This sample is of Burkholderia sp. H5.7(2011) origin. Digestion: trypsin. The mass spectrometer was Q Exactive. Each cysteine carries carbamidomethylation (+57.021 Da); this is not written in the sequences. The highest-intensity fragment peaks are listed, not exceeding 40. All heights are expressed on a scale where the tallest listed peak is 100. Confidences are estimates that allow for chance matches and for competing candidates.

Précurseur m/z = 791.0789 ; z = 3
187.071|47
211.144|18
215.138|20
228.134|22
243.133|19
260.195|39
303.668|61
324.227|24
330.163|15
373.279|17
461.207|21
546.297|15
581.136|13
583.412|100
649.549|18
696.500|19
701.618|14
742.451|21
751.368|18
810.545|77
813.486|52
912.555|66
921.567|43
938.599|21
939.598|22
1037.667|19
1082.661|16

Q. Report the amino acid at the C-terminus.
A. Lysine (K).

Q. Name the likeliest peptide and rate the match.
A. LESMLEQMGEGEVQNLPLIIK
Est. probability: 0.99
Alternative assignments: none

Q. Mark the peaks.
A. 583.412 is y5 | 810.545 is y7 | 187.071 is internal GE | 921.567 is y8-17 | 260.195 is y2 | 324.227 is internal LPL | 939.598 is y8 13C | 228.134 is internal VQ | 461.207 is b4 | 938.599 is y8 | 215.138 is a2 | 1037.667 is y9 | 696.500 is y6 | 243.133 is b2 | 211.144 is internal LP | 373.279 is y3 | 330.163 is b3